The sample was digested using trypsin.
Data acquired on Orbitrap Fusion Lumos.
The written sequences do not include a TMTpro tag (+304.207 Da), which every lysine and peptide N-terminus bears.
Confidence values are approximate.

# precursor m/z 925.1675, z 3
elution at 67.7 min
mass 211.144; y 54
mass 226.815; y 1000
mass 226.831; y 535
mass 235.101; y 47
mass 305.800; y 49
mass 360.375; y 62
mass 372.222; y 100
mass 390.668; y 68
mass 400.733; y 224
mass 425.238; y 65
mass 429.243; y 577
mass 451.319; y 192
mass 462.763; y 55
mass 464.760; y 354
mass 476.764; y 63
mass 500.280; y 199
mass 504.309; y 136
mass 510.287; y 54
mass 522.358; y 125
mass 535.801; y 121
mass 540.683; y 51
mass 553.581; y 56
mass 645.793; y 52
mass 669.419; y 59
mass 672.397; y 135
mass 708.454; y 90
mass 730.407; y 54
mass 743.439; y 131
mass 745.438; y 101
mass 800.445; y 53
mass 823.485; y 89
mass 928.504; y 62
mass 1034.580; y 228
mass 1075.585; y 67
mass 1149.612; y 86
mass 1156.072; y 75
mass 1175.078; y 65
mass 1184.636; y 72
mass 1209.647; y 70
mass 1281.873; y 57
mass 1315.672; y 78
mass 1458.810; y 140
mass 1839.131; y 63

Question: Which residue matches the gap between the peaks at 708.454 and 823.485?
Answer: The gap amounts to 115.031; the matching residue is aspartate (D) at residue mass 115.027.

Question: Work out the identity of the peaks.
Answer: 451.319 = y1, 522.358 = y2, 708.454 = y4, 823.485 = y5, 1034.580 = y7, 1149.612 = y8, 1458.810 = y11, 504.309 = b3, 672.397 = b5, 743.439 = b6, 800.445 = b7, 928.504 = b9, 1184.636 = b13, 1315.672 = b14, 425.238 = internal PLVD

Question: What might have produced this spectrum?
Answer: GAAPAAGGAAAGGMPLVDPNDSVAK [99%]

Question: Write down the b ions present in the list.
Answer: b3, b5, b6, b7, b9, b13 and b14.